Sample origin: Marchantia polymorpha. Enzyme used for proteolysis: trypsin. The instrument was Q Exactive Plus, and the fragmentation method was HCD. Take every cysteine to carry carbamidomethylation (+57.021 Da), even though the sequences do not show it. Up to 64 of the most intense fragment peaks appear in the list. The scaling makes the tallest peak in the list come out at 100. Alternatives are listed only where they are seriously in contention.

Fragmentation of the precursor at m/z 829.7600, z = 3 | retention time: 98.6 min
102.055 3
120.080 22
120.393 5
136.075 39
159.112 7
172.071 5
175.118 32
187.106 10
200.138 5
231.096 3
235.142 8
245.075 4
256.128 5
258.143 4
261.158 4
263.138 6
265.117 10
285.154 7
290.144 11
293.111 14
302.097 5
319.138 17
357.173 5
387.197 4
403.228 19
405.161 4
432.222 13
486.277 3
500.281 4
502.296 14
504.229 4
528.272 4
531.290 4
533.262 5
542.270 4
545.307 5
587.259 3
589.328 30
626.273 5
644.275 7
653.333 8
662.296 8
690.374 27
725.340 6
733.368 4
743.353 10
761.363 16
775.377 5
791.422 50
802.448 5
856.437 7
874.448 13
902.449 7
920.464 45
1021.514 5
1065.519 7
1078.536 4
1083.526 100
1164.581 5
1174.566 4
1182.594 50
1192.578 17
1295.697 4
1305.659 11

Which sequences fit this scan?
VSSTETGVIFGNIVYETTSVLDR
Certainty: 99%

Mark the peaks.
imm. E: 102.055
imm. F: 120.080
imm. Y: 136.075
a2: 159.112
internal GN: 172.071
y1: 175.118
b2: 187.106
internal TE: 231.096
internal VY-CO: 235.142
b3-H2O: 256.128
internal TGV: 258.143
internal IF: 261.158
internal VY: 263.138
internal YE-CO: 265.117
internal GNI: 285.154
y2: 290.144
internal YE: 293.111
internal FGN: 319.138
b4-H2O: 357.173
y3: 403.228
internal SSTE: 405.161
internal IFGN: 432.222
y4: 502.296
b5: 504.229
y9-H2O++: 533.262
y9++: 542.270
b6-H2O: 587.259
y5: 589.328
b7: 662.296
y6: 690.374
a8: 733.368
b8-H2O: 743.353
b8: 761.363
y7: 791.422
b9-H2O: 856.437
b9: 874.448
y8-H2O: 902.449
y8: 920.464
b10: 1021.514
y9-H2O: 1065.519
b11: 1078.536
y9: 1083.526
y10-H2O: 1164.581
b12-H2O: 1174.566
y10: 1182.594
b12: 1192.578
b13: 1305.659

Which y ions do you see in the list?
y1, y2, y3, y4, y5, y6, y7, y8, y9 and y10.